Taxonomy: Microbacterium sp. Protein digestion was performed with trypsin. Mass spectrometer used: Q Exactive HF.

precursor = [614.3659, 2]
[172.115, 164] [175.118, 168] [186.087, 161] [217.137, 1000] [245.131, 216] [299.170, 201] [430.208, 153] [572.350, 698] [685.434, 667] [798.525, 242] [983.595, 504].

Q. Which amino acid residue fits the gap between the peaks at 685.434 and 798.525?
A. Observed difference: 113.091. Matching residue: leucine or isoleucine (L/I). Residue mass: 113.084.

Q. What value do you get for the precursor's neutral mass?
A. 1226.717 Da, obtained as 2 × (m/z − 1.00728).

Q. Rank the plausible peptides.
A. MLGQLLGQVLR 0.99

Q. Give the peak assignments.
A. 175.118 y1+, 572.350 y5+, 685.434 y6+, 798.525 y7+, 983.595 y9+, 245.131 b2+, 430.208 b4+, 217.137 a2+, 186.087 int GQ, 299.170 int LGQ